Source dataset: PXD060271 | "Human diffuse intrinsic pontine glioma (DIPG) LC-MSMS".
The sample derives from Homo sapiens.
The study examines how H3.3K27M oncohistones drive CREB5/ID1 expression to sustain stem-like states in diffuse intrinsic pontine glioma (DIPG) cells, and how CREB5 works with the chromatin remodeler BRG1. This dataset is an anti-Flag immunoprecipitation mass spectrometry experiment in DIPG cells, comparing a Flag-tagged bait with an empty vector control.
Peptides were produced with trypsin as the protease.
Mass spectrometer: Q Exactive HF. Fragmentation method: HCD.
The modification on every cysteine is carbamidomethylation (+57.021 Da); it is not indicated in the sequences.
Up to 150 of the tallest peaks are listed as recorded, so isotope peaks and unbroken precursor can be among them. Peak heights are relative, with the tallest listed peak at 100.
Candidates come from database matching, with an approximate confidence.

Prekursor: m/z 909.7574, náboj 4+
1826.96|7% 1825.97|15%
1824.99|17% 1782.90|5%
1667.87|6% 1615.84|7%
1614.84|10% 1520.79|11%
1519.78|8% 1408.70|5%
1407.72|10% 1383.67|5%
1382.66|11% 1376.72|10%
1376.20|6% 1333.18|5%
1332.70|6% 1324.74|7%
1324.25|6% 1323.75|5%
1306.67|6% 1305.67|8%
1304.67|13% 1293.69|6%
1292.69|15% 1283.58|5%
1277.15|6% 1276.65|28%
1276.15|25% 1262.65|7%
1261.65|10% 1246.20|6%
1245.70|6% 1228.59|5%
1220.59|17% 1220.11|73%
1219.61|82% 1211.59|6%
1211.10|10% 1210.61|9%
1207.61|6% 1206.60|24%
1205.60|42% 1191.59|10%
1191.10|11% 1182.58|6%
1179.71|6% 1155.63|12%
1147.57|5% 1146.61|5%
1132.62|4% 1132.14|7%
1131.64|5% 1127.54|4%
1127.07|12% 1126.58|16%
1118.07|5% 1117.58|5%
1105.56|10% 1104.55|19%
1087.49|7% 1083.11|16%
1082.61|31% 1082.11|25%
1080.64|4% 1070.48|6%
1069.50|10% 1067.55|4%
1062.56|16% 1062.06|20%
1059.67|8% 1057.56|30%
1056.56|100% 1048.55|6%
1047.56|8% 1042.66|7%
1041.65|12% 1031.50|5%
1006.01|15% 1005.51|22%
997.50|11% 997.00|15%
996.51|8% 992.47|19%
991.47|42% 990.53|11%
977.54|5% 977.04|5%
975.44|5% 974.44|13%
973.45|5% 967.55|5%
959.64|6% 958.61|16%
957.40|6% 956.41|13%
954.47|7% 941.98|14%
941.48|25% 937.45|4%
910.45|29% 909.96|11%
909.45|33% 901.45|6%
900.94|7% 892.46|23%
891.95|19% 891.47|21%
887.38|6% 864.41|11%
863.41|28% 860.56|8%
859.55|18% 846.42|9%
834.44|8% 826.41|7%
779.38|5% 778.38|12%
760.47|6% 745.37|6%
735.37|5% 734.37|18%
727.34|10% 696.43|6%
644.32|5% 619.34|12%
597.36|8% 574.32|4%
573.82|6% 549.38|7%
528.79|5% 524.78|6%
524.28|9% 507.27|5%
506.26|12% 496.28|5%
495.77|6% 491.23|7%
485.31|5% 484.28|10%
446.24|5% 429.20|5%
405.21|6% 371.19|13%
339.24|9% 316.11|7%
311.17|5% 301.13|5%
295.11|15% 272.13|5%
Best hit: FM[+15.9949]PVSSLIVGVDLVPIKPLPNVVTLQQ[+0.9840]DITTER
Certainty: secure, 98%
Could also be: none
Formula: C165H275N39O50S; Share of listed intensity explained: 35%; Backbone bonds with an ion: 22 of 32; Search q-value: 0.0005; Source protein: pre-rRNA 2'-O-ribose RNA methyltransferase FTSJ3 (FTSJ3, Q8IY81); Residues: 65-97; Protein's organism: Homo sapiens; Measured neutral mass: 3635.000 Da
Peak assignments:
  1205.60 y10
  991.47 y8
  1082.61 y19^2 isotope
  863.41 y7
  1082.11 y19^2
  1206.60 y10 isotope
  891.47 b8
  1104.55 y9
  992.47 y8 isotope
  734.37 y6
  1824.99 y16
  1083.11 y19^2 2nd isotope
  295.11 b2
  1825.97 y16 isotope
  974.44 y8-17
  1304.67 y11
  371.19 internal LQQ[+0.9840]
  619.34 y5
  506.26 y4
  778.38 b7
  990.53 b9
  864.41 y7 isotope
  1261.65 b12
  1105.56 y9 isotope
  1614.84 y14
  484.28 internal PVSSL
  339.24 internal PIK
  1305.67 y11 isotope
  1047.56 b10
  597.36 internal PVSSLI
  1615.84 y14 isotope
  1262.65 b12 isotope
  491.23 b4
  549.38 internal PIKPL
  1132.14 y20^2 isotope
  405.21 y3
  1207.61 y10 2nd isotope
  1246.20 y22^2 isotope
  1048.55 b10 isotope
  1245.70 y22^2
  1324.25 y24^2 isotope
  977.54 y17^2 isotope
  311.17 internal PNV
  272.13 internal GVD
  735.37 y6 isotope
  977.04 y17^2
  1131.64 y20^2
  973.45 y8-18
  975.44 y8-17 isotope
  1323.75 y24^2
  779.38 b7 isotope
  644.32 y11-17^2